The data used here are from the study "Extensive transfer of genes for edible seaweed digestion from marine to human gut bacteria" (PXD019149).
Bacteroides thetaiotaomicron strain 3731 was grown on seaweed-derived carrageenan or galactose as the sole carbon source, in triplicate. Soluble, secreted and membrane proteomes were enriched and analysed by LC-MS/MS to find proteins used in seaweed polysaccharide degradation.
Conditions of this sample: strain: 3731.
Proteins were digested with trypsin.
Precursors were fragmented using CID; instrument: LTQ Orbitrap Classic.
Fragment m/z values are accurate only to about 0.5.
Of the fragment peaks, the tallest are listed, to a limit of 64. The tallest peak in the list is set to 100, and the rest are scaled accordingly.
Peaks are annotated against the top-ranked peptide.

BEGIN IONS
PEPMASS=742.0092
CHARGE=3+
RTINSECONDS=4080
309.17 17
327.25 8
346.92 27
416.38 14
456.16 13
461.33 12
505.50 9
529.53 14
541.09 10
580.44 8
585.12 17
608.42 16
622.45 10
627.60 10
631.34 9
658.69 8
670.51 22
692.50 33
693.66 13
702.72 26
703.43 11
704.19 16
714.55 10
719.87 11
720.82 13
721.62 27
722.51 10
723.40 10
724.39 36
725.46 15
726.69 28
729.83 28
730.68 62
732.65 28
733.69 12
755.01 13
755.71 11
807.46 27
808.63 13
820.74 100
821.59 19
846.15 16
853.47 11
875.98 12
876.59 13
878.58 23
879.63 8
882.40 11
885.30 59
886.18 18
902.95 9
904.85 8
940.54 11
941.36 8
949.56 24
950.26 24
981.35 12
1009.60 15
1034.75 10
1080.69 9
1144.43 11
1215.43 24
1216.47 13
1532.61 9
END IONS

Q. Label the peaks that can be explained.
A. [(309.17, "b3-18"), (327.25, "b3"), (346.92, "y5(2+)"), (416.38, "y3"), (456.16, "b4"), (505.50, "y8(2+)"), (529.53, "y4"), (541.09, "y9(2+)"), (585.12, "b5"), (608.42, "b11(2+)"), (622.45, "y10(2+)"), (692.50, "y5"), (693.66, "y5 M+1"), (726.69, "y12(2+)"), (755.01, "y13(2+)"), (807.46, "y6"), (808.63, "y6 M+1"), (820.74, "y14(2+)"), (878.58, "y7"), (879.63, "y7 M+1"), (885.30, "y15(2+)"), (904.85, "b16(2+)"), (949.56, "y16(2+)"), (981.35, "b9"), (1009.60, "y8"), (1080.69, "y9"), (1144.43, "b10"), (1215.43, "b11"), (1216.47, "b11 M+1"), (1532.61, "b14")]

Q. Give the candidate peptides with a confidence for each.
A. [Gln->pyro-Glu]-QSQEEMGHAYAMADYIIKR
Match confidence: very strong, 99%

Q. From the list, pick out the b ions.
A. b3, b4, b5, b9, b10, b11, b14 and b16.

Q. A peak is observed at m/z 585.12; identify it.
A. m/z 585.12 is b5: the first 5 residues (QSQEE), charge 1+.